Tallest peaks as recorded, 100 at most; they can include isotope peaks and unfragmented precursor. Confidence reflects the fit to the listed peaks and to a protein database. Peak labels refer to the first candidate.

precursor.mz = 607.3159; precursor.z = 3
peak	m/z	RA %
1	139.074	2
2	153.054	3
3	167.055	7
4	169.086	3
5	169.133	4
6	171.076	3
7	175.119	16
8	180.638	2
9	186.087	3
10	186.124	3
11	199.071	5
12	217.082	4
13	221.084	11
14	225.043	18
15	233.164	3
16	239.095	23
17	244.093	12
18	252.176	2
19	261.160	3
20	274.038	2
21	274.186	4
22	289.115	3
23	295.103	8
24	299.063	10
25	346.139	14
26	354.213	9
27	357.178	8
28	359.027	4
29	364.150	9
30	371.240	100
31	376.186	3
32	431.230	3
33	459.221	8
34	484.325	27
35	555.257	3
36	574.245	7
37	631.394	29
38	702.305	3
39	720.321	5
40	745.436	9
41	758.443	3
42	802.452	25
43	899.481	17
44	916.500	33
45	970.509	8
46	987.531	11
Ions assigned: 175.119 is y1, 186.087 is int. AN, 186.124 is y3 2+, 199.071 is b2-H2O, 217.082 is b2, 233.164 is int. FL-CO, 244.093 is int. DQ, 261.160 is int. FL, 274.186 is y2, 346.139 is b3-H2O, 354.213 is y3-NH3, 357.178 is int. LDQ, 364.150 is b3, 371.240 is y3, 376.186 is int. FLD, 459.221 is b4-H2O, 484.325 is y4, 574.245 is b5-H2O, 631.394 is y5, 702.305 is b6-H2O, 720.321 is b6, 745.436 is y6, 802.452 is y7, 899.481 is y8-NH3, 916.500 is y8, 970.509 is y9-NH3, 987.531 is y9
Suggested sequence: ESFLDQLANGNFIPVR
Confidence: very high
Theoretical neutral mass: 1818.9264 Da; Precursor mass error: -0.3 ppm; Bonds covered: 12 of 15; Taxon: Flavobacterium johnsoniae; Precursor neutral mass: 1818.926 Da

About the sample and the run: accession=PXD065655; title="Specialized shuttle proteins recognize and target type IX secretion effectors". Taxon: Flavobacterium johnsoniae. Sample details: strain: CJ1827 (streptomycin-resistant derivative of ATCC 17061); material: cell lysate; medium: Casitone Yeast Extract (CYE); extract: anti-GFP co-immunoprecipitation after DSSO cross-linking. Protein digestion was performed with trypsin. Analysis was carried out on Q Exactive Plus. Processing: isotope clusters collapsed and converted to charge 1; other peaks left as measured.